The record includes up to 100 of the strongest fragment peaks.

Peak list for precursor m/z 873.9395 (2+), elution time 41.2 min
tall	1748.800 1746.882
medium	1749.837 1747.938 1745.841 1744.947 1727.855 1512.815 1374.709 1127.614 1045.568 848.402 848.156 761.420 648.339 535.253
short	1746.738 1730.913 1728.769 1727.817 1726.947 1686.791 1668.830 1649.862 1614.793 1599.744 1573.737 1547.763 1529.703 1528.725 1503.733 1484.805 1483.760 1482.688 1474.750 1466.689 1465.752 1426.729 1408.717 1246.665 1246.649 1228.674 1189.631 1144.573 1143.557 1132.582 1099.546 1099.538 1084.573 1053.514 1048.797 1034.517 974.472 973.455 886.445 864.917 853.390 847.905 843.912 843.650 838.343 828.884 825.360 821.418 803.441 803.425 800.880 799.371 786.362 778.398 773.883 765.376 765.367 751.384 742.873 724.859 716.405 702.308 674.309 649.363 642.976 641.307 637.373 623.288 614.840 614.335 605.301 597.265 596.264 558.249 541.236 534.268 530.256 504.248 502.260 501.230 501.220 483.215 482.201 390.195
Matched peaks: 535.253 y4+, 648.339 y5+, 761.420 y6+, 1045.568 y9+, 1132.582 y10+, 1189.631 y11+, 1246.649 y12+, 1374.709 y13+, 773.883 y15++, 501.230 b5+, 558.249 b6+, 702.308 b8+, 1099.538 b12+, 1528.725 y15-H2O+, 1529.703 y15-NH3+, 765.367 y15-NH3++, 821.418 y16-H2O++, 483.215 b5-H2O+, 597.265 b7-H2O+, 530.256 a6+, 674.309 a8+, 864.917 p-H2O++
Interpretation: SLGDQGGSGNLIIC[+57.0215]EVK (near certain)
Theoretical neutral mass: 1745.8618 Da | Precursor mass error: +1.5 ppm | Matched intensity: 21% | Bond coverage: 9 of 16 | Observed mass: 1745.864 Da | Residues the ladder does not order: S1-L2, G3-D4, G9-L11, C14-K17

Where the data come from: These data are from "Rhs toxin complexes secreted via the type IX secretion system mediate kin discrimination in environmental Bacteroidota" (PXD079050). Sample from Chryseobacterium nematophagum. Experimental condition: material: culture supernatant (secreted proteins); genotype: wild type; time: overnight culture; extract: TCA precipitation. Peptides were produced with trypsin as the protease. Instrument of acquisition: timsTOF HT.